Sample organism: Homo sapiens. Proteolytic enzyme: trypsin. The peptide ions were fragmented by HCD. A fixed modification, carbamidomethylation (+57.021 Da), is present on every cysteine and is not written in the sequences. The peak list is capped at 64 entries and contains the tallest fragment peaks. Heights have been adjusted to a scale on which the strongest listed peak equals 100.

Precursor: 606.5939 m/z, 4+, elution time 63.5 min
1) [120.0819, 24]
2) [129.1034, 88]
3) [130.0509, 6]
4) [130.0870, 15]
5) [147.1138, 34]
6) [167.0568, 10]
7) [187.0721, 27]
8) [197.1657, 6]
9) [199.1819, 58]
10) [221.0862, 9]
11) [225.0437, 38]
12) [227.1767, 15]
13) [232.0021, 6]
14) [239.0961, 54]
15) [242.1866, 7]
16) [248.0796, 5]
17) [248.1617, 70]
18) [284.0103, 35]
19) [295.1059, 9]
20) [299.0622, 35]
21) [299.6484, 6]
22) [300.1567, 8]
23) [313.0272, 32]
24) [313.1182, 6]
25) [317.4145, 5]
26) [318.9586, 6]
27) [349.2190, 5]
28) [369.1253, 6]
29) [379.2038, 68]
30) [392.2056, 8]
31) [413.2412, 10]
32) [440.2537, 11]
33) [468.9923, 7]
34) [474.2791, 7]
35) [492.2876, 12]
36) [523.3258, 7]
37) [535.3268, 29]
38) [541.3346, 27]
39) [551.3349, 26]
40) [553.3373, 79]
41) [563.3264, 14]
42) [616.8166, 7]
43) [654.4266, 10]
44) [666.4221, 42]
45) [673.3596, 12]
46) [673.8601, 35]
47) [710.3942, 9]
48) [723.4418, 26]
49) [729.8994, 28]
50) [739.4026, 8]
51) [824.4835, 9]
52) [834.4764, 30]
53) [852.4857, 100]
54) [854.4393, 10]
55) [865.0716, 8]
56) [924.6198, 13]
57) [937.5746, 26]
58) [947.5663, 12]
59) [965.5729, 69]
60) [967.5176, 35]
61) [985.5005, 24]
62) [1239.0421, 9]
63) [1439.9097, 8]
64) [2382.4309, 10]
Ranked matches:
1. [-17.0265]-QSLKLLGELILDRHNFAIMTK | confident
Mods: cyclisation to pyroglutamate on the N-terminus
Elemental formula: C110H183N29O30S
Precursor mass error: +2.4 ppm
Backbone bonds with an ion: 14 of 20
Protein match: Calcium-binding protein 39-like (CAB39L, Q9H9S4)
Location: 227-247
Organism: Homo sapiens
Precursor neutral mass: 2422.346 Da
What each peak is: [(120.0819, "imm(F)"), (129.1034, "y1-H2O+"), (130.0870, "y1-NH3+"), (147.1138, "y1+"), (187.0721, "GE internal"), (199.1819, "LL-CO internal"), (227.1767, "LL internal"), (242.1866, "LK internal"), (248.1617, "y2+"), (300.1567, "LGE internal"), (379.2038, "y3+"), (413.2412, "LLGE internal"), (440.2537, "b4+"), (474.2791, "y4-H2O+"), (492.2876, "y4+"), (535.3268, "b5-H2O+"), (553.3373, "b5+"), (563.3264, "y5+"), (616.8166, "y10++"), (666.4221, "b6+"), (673.3596, "y11++"), (710.3942, "y6+"), (723.4418, "b7+"), (729.8994, "y12++"), (834.4764, "b8-H2O+"), (852.4857, "b8+"), (937.5746, "a9+"), (947.5663, "b9-H2O+"), (965.5729, "b9+")]